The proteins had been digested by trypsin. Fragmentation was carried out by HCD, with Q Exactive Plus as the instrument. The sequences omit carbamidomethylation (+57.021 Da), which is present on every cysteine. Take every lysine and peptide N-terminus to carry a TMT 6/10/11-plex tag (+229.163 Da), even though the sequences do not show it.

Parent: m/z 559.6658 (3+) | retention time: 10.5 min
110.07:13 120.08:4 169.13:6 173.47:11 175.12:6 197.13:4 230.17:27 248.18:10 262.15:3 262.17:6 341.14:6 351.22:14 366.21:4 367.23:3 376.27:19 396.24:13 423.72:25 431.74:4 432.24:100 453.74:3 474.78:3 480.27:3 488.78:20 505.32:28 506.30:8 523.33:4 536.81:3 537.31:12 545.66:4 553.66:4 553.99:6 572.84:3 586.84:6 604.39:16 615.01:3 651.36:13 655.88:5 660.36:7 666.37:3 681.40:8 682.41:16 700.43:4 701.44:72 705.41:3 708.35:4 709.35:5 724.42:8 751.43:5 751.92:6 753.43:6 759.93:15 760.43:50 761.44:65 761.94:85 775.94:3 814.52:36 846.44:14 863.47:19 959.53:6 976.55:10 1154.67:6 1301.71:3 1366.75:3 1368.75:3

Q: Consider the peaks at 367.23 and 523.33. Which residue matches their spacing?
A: Difference 156.10, in line with arginine (R) (residue mass 156.10).

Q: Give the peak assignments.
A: 110.07 (immonium H); 169.13 (internal PV-CO); 197.13 (internal PV); 230.17 (cleaved tag); 262.17 (b2^2); 341.14 (internal PQD); 351.22 (y4^2); 366.21 (b4-NH3^2); 367.23 (b1); 376.27 (y1); 423.72 (b5-NH3^2); 432.24 (b5^2); 480.27 (b6-NH3^2); 488.78 (b6^2); 505.32 (y2); 506.30 (b2-NH3); 523.33 (b2); 537.31 (b7^2); 553.66 (prec-H2O^3); 553.99 (prec-NH3^3); 586.84 (b8^2); 604.39 (y3); 651.36 (b9^2); 655.88 (y9^2); 701.44 (y4); 814.52 (y5); 846.44 (b5-NH3); 863.47 (b5); 959.53 (b6-NH3); 976.55 (b6); 1154.67 (y8); 1301.71 (b9)

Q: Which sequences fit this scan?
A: HRPQDLPVEK (99%)

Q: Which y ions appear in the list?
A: y1, y2, y3, y4, y5, y8 and y9.

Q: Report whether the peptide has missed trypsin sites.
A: No site was missed.

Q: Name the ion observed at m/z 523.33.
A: It is b2 at m/z 523.33: the first 2 residues (HR), charge 1+.